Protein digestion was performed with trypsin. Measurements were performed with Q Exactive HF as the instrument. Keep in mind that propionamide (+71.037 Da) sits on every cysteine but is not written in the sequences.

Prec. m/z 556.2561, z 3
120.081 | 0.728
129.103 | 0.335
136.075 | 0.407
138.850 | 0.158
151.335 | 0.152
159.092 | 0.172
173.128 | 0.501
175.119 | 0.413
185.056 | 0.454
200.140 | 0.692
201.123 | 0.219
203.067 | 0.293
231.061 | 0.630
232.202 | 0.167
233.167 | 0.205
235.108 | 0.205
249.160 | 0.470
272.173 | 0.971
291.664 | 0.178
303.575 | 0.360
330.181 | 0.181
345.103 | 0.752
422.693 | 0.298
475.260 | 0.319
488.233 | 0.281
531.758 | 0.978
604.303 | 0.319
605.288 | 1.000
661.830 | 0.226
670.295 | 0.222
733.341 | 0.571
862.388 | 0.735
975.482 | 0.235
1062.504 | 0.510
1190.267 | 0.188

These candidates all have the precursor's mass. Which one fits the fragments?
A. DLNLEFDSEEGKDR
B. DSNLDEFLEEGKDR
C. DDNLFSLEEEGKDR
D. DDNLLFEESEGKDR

Candidate C. Matched b and y fragment ions: 4 for A, 5 for B, 13 for C and 7 for D.

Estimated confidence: 0.99
Peak annotations: 120.081 [Imm-F], 173.128 [int SL-CO], 175.119 [y1], 201.123 [int SL], 203.067 [a2], 231.061 [b2], 235.108 [int FS], 345.103 [b3], 422.693 [y7-H2O^2], 475.260 [y4], 488.233 [y8^2], 531.758 [y9^2], 604.303 [y5], 605.288 [y10^2], 661.830 [y11^2], 733.341 [y6], 862.388 [y7], 975.482 [y8], 1062.504 [y9]